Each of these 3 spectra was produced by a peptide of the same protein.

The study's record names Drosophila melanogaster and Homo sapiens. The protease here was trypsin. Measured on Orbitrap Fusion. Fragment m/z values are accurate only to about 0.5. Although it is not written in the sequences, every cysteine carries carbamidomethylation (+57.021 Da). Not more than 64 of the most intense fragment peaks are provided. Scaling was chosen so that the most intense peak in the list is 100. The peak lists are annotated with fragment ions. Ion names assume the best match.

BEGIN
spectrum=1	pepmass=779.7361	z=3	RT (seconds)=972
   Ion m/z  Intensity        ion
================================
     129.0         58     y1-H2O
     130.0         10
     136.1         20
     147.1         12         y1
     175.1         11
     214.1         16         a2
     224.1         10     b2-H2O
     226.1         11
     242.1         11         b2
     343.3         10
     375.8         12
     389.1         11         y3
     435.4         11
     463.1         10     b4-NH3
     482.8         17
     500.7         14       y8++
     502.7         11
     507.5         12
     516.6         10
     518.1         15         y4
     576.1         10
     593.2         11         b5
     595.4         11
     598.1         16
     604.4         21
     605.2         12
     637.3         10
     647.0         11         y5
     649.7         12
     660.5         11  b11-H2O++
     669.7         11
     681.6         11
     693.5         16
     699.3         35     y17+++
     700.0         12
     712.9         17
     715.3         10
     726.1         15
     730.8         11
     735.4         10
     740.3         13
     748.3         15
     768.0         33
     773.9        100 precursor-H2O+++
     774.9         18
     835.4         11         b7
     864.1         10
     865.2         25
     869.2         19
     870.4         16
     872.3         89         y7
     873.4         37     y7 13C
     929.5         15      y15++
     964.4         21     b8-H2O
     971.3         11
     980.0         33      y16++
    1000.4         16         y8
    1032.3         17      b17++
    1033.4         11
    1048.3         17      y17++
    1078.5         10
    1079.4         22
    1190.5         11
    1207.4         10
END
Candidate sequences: {"QLHTLQNFQNLKPQEENQK": "99%"}

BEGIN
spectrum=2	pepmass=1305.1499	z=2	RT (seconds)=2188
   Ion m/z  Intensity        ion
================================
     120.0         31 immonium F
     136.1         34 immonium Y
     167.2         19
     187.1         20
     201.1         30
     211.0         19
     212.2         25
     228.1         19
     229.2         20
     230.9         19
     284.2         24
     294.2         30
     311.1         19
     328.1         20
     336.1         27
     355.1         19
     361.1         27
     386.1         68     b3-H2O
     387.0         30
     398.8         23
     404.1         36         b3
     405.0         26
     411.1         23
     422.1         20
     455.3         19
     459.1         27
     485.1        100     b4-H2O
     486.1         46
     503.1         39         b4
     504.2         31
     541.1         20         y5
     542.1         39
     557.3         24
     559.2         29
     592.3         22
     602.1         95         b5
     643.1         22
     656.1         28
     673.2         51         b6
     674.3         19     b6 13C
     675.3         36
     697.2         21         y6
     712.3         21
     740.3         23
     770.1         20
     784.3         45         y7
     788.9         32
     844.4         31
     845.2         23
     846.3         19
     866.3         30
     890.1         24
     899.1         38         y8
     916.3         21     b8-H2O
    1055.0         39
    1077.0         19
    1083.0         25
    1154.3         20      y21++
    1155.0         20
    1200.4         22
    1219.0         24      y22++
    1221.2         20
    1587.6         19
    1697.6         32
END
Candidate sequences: {"(ac)-METVVAFNNELSGLYDSRPPISK": "99%"}

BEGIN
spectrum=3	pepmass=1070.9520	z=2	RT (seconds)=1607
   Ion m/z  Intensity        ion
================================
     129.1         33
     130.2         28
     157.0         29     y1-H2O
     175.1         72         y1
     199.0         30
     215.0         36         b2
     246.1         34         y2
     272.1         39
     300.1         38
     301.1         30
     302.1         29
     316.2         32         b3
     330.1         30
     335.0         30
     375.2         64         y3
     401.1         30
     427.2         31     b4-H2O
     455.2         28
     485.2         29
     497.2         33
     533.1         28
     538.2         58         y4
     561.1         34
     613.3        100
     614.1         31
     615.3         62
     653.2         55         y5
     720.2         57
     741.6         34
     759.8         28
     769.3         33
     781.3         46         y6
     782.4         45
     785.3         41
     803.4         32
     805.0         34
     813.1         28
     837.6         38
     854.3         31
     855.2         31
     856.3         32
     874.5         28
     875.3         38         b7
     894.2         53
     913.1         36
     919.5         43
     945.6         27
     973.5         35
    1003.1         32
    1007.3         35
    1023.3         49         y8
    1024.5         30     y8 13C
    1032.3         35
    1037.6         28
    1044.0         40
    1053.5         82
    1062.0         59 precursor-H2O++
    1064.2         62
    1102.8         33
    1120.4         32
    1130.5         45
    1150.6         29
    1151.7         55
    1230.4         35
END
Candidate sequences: {"VDTEEDWDQELQDYEAR": "99%"}

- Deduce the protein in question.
  Insulator su(Hw) mRNA adaptor, isoform B (Isha, A8DYK5, Drosophila melanogaster).

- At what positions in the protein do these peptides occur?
  METVVAFNNELSGLYDSRPPISK (1-23), QLHTLQNFQNLKPQEENQK (313-331), VDTEEDWDQELQDYEAR (1160-1176).

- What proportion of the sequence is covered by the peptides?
  59 of 1306 residues; coverage 5%.